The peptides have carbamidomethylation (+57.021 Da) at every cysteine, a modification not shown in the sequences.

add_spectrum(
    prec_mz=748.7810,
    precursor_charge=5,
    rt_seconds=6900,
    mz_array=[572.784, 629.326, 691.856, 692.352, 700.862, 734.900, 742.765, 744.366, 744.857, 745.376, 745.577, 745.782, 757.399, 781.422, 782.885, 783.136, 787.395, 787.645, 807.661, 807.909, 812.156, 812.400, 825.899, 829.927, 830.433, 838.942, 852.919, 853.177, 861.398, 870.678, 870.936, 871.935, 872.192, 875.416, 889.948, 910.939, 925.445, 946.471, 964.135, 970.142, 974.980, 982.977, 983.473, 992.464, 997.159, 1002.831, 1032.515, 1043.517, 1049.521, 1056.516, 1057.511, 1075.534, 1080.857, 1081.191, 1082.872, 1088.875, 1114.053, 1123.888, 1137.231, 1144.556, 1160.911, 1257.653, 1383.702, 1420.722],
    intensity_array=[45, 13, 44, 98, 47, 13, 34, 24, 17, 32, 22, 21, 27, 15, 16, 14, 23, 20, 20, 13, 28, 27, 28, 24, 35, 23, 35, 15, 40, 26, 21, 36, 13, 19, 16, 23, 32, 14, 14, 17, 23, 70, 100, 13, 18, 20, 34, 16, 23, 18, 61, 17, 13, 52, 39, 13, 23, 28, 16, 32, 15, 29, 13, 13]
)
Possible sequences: {"QKPTPRSELFTDIYVGEQYEHRTTQGTVYAKP": "60%"}
Observed mass: 3738.869 Da
Peak annotations: {"y14²⁺": 825.90, "y15²⁺": 889.95, "y17²⁺": 982.98, "y18²⁺": 1032.52, "y19²⁺": 1114.05, "b12²⁺": 700.86, "b13²⁺": 757.40, "b14²⁺": 838.94, "b12-NH3": 1383.70, "b12-H2O²⁺": 691.86, "b12-NH3²⁺": 692.35, "b14-H2O²⁺": 829.93, "b14-NH3²⁺": 830.43, "parent-NH3⁵⁺": 745.38, "parent-NH3⁵⁺ isotope": 745.58, "parent-NH3⁵⁺ 2nd isotope": 745.78, "y17²⁺ isotope": 983.47}

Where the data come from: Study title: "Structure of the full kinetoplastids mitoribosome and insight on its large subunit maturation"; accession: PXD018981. The study's record names Leishmania tarentolae and Trypanosoma cruzi cruzi. The digesting enzyme was trypsin. Data were collected on Q Exactive.